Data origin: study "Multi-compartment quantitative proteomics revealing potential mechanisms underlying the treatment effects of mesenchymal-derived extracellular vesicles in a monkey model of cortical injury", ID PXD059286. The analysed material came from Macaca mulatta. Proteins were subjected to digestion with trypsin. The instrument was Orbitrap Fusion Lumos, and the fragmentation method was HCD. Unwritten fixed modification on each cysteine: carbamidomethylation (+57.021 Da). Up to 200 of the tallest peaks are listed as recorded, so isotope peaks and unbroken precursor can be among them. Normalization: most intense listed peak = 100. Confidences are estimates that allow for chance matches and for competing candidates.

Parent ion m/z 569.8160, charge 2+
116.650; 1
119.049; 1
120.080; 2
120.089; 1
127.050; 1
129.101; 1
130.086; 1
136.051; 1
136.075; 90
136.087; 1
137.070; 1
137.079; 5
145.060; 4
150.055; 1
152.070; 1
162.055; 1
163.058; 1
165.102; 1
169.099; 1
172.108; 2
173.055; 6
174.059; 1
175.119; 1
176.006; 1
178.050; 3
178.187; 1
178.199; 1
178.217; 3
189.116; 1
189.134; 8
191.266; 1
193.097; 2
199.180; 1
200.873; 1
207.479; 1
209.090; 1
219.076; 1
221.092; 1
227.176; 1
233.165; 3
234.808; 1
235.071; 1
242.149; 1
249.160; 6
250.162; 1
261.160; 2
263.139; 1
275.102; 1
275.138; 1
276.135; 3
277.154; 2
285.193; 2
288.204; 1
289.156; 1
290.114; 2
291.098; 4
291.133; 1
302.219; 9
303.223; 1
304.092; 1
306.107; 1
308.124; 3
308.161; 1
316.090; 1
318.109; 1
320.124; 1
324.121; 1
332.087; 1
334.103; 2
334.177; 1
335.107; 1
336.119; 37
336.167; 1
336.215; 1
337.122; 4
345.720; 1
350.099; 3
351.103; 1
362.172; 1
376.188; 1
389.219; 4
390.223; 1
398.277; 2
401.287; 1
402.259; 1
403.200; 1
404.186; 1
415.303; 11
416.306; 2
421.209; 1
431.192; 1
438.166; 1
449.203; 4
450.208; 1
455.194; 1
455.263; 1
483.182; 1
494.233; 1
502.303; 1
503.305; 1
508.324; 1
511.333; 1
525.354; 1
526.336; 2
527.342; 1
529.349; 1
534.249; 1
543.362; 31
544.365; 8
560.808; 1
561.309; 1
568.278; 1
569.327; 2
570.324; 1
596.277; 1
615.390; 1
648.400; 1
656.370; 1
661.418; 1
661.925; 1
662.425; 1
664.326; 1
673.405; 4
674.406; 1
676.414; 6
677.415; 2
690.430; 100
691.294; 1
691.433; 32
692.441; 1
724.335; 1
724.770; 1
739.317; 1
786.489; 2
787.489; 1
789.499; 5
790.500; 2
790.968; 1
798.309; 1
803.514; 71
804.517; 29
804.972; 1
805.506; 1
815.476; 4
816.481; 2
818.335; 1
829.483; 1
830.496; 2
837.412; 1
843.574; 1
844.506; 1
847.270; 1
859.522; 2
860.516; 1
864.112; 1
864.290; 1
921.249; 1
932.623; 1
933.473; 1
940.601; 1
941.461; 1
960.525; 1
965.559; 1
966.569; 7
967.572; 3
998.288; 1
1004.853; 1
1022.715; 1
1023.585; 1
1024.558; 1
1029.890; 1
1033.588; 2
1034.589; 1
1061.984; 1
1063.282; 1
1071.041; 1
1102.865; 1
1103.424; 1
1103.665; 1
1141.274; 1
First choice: DGYLFQLLR(+14.02)
Estimated probability: 90%
Other contenders: none
Mods: methylation on R9
Intensity explained: 82%
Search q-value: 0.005
Order taken from the database: D1-G2
Explained peaks: 690.430 [y5], 136.075 [immonium Y], 803.514 [y6], 336.119 [b3], 691.433 [y5 M+1], 543.362 [y4], 804.517 [y6 M+1], 415.303 [y3], 302.219 [y2], 189.134 [y1], 544.365 [y4 M+1], 966.569 [y7], 249.160 [internal YL-CO], 173.055 [b2], 137.079 [immonium Y M+1], 145.060 [a2], 673.405 [y5-NH3], 389.219 [internal LFQ], 449.203 [b4], 337.122 [b3 M+1], 233.165 [internal LF-CO], 967.572 [y7 M+1], 308.124 [a3], 276.135 [internal FQ], 526.336 [y4-NH3], 277.154 [internal YL], 120.080 [immonium F], 416.306 [y3 M+1], 193.097 [internal GY-CO], 398.277 [y3-NH3], 285.193 [y2-NH3], 786.489 [y6-NH3], 261.160 [internal LF], 172.108 [y1-NH3], 345.720 [y5^2+], 502.303 [internal LFQL], 303.223 [y2 M+1], 221.092 [internal GY], 431.192 [b4-H2O], 334.177 [internal GYL], 318.109 [b3-H2O], 560.808 [precursor-H2O^2+], 692.441 [y5 M+2], 421.209 [a4], 674.406 [y5-NH3 M+1], 450.208 [b4 M+1], 568.278 [a5], 525.354 [y4-H2O], 227.176 [internal LL], 250.162 [internal YL-CO M+1], 527.342 [y4-NH3 M+1], 787.489 [y6-NH3 M+1], 596.277 [b5], 837.412 [b7], 933.473 [b8-NH3], 503.305 [internal LFQL M+1], 561.309 [precursor-H2O^2+ M+1], 390.223 [internal LFQ M+1], 724.335 [b6], 242.149 [internal QL], 199.180 [internal LL-CO], 402.259 [y6^2+], 174.059 [b2 M+1]